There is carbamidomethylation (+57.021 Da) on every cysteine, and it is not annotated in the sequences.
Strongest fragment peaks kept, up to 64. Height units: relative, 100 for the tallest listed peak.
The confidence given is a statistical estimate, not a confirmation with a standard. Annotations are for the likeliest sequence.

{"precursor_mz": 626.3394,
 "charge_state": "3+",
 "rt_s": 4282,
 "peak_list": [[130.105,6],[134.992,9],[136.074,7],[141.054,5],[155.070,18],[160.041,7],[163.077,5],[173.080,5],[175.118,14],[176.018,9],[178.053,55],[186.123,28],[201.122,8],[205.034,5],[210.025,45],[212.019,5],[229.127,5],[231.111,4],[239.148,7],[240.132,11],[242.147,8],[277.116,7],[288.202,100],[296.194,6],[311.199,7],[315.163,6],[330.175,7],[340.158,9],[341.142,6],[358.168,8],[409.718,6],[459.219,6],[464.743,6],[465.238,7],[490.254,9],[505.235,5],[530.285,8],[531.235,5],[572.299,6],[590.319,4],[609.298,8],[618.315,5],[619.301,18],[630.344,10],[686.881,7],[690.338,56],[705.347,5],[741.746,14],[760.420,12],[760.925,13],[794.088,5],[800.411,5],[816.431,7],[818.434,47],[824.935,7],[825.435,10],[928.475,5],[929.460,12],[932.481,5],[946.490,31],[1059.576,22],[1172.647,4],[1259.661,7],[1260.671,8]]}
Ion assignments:
ion	m/z
y1 +R	175.12
y2 +L	288.20
y4 +SD	490.25
y5 +E	619.30
y6 +A	690.34
y8 +QK	946.49
y10 +II	1172.65
y11 +S	1259.66
y11++	630.34
y12++ +L	686.88
y13++ +F	760.42
y14++ +E	824.94
b2 +(+43.01)-GK	229.13
b3 +E	358.17
b4 +F	505.24
b5 +L	618.32
b6 +S	705.35
b7 +I	818.43
b7++	409.72
b9 +IQ	1059.58
b9++	530.29
y7-H2O	800.41
y8-H2O	928.48
y8-NH3	929.46
y8-H2O++	464.74
y8-NH3++	465.24
y14-NH3++	816.43
b3-H2O	340.16
b3-NH3	341.14
a3	330.18
a5	590.32
int(LS)	201.12
int(IQ)	242.15
int(EF)	277.12
y13++ isotope	760.93
y14++ isotope	825.44
y11 isotope	1260.67
Best match: (+43.01)-GKEFLSIIQKAESDLR (leaning, 80%) or GK(+43.01)EFLSIIQKAESDLR (doubtful, 5%) or anything else (doubtful, 15%)

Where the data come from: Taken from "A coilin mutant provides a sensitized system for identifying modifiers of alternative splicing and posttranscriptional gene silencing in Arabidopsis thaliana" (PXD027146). Sample source (organism): Arabidopsis thaliana. Conditions of this sample: strain: Col-0; material: seedlings; time: 2 weeks old. For digestion, trypsin was used. Acquired on Q Exactive with HCD.